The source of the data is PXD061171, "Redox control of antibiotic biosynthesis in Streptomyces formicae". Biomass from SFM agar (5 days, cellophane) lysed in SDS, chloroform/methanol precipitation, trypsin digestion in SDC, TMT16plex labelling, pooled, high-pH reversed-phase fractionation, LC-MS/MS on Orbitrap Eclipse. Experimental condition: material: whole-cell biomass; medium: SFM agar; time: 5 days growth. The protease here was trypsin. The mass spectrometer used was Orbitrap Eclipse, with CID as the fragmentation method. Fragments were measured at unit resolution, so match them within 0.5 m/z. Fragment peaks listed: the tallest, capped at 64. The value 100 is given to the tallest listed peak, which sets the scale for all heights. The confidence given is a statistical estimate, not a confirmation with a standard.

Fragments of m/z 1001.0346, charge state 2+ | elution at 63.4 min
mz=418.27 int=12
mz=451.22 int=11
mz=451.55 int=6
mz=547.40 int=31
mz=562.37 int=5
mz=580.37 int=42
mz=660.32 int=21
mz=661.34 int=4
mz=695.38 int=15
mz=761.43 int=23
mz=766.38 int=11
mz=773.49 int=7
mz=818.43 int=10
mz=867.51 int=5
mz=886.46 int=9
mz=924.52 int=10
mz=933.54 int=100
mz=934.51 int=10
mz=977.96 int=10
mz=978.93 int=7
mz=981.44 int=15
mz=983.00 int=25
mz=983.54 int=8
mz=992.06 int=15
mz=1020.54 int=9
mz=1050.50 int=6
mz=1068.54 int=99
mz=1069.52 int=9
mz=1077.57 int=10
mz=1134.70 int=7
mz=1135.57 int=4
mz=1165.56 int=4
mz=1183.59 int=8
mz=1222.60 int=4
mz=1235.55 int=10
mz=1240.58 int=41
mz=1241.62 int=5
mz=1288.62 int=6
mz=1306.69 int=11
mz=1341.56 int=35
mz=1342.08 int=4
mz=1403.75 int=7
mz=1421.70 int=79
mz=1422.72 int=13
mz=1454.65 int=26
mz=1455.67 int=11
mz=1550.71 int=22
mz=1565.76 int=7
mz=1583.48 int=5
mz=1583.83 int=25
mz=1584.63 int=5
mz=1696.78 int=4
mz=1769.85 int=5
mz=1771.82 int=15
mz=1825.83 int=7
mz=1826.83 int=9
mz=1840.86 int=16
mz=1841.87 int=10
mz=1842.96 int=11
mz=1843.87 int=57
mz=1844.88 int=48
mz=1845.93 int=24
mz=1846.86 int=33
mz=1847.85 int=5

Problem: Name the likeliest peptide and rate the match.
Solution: [+304.2071]-LELTGDSGGTADEK[+304.2071]
Confidence: 0.99

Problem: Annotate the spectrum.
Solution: b1 (418.27), y1 (451.22), b2 (547.40), y2-H2O (562.37), y2 (580.37), b3 (660.32), b3 13C (661.34), y3 (695.38), b4 (761.43), y4 (766.38), b5 (818.43), y5 (867.51), y6 (924.52), b6 (933.54), b6 13C (934.51), y7 (981.44), prec-H2O++ (992.06), b7 (1020.54), y8-H2O (1050.50), y8 (1068.54), y8 13C (1069.52), b8 (1077.57), b9 (1134.70), b9 13C (1135.57), y9-H2O (1165.56), y9 (1183.59), y10-H2O (1222.60), b10 (1235.55), y10 (1240.58), y10 13C (1241.62), b11-H2O (1288.62), b11 (1306.69), y11 (1341.56), b12-H2O (1403.75), b12 (1421.70), b12 13C (1422.72), y12 (1454.65), y12 13C (1455.67), b13 (1550.71), y13-H2O (1565.76), y13 (1583.83)